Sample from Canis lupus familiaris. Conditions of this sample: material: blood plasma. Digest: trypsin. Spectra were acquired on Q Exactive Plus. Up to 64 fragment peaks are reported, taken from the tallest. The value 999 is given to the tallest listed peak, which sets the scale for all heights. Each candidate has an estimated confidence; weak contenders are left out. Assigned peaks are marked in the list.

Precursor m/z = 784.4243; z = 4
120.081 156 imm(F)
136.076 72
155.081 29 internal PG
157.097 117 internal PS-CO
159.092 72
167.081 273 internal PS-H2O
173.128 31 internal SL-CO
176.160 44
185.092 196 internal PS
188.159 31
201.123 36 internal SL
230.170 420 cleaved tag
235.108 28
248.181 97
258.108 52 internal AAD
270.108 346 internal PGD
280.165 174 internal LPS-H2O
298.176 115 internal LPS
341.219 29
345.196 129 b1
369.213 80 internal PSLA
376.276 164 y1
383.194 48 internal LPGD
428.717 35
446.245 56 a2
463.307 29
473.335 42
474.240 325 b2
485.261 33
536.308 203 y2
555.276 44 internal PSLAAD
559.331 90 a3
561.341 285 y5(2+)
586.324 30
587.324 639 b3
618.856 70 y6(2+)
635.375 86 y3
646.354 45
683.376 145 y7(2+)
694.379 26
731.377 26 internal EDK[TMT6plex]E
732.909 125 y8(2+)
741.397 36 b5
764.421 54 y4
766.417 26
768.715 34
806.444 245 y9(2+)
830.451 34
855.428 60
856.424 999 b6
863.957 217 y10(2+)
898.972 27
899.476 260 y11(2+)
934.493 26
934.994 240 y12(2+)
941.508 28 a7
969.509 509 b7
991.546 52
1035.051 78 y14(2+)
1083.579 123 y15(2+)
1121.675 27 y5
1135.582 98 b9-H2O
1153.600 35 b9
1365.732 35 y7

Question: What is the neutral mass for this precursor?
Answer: 3133.668 Da [(m/z − 1.00728) × 4].

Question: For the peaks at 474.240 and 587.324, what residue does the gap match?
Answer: Spacing 113.084 -> leucine or isoleucine (L/I), residue mass 113.084.

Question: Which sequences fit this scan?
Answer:
1. [TMT6plex]-DELPGDLPSLAADFVEDK[TMT6plex]EVC[Carbamidomethyl]K[TMT6plex]: 99%

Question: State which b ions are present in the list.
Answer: b1, b2, b3, b5, b6, b7 and b9.

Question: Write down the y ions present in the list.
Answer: y1, y2, y3, y4, y5, y6, y7, y8, y9, y10, y11, y12, y14 and y15.